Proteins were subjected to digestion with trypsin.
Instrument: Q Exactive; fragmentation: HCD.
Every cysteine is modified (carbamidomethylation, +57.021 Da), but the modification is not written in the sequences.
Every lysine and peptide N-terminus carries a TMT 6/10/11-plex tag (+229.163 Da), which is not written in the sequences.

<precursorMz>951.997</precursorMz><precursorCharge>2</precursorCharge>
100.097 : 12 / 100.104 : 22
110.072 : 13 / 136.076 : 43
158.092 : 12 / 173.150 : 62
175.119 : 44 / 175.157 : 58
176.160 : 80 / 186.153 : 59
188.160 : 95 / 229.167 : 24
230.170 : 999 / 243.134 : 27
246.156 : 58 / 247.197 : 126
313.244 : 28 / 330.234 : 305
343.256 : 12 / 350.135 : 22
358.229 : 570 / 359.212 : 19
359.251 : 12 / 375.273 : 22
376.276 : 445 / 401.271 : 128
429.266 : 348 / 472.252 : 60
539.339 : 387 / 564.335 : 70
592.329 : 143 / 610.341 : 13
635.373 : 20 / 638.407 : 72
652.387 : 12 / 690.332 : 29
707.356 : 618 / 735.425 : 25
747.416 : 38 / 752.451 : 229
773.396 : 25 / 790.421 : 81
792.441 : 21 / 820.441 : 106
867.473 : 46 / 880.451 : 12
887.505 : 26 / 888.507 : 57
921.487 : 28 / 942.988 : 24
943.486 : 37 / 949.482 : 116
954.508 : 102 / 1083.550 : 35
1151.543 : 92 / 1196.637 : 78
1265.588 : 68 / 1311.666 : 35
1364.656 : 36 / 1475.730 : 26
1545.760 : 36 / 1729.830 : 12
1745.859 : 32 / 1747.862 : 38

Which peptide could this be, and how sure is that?
QAYDLQ(deam)SDNVYK
Probability: 0.99
Next best: none close

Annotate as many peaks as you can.
y1 376.276, y2 539.339, y3 638.407, y4 752.451, y5 867.473, y6 954.508, y7 1083.550, y8 1196.637, y9 1311.666, y11 1545.760, b1 358.229, b2 429.266, b3 592.329, b4 707.356, b5 820.441, b6 949.482, b8 1151.543, b9 1265.588, b10 1364.656, y1-NH3 359.251, y4-NH3 735.425, b4-NH3 690.332, a1 330.234, a2 401.271, a3 564.335, a5 792.441, a6 921.487, parent-H2O++ 942.988, parent-NH3++ 943.486, int LQ(deam) 243.134, int AYD 350.135, Y immonium 136.076, tag ion 230.170

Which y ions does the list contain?
y1, y2, y3, y4, y5, y6, y7, y8, y9 and y11.

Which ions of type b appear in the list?
b1, b2, b3, b4, b5, b6, b8, b9 and b10.